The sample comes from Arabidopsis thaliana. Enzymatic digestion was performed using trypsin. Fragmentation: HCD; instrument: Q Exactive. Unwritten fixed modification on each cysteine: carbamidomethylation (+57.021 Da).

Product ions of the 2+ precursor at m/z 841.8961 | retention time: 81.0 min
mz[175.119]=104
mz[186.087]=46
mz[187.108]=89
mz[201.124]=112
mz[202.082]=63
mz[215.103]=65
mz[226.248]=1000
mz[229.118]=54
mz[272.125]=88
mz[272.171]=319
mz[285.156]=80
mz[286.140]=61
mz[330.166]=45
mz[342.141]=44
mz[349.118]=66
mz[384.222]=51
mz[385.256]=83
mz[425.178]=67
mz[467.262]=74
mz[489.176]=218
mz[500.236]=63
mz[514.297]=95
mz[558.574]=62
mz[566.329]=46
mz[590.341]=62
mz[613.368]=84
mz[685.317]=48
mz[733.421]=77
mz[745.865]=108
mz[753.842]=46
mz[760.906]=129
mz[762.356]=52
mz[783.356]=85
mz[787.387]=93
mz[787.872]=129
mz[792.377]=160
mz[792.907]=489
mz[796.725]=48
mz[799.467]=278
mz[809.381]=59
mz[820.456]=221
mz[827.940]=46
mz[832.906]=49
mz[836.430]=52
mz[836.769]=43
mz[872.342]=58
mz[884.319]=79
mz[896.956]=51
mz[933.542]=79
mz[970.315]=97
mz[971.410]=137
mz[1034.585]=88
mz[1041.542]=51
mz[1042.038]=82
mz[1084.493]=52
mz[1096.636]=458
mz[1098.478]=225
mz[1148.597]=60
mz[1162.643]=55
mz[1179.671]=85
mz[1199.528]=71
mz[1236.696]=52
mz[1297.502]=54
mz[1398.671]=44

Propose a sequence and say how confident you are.
SGGM[Oxidation]GT[Phospho]PTVSVVEIPR (high)

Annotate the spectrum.
175.12 is y1, 202.08 is b3, 272.17 is y2, 342.14 is b5-CH4SO, 349.12 is b4, 385.26 is y3, 489.18 is b6-H3PO4, 514.30 is y4, 590.34 is y11-H3PO4++, 613.37 is y5, 792.91 is precursor-H3PO4++, 799.47 is y7, 884.32 is b9, 1096.64 is y10, 1179.67 is y11-H3PO4, 1236.70 is y12-H3PO4

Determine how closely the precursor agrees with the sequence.
m/z calculated: 841.8946. Resulting error: +1.8 ppm.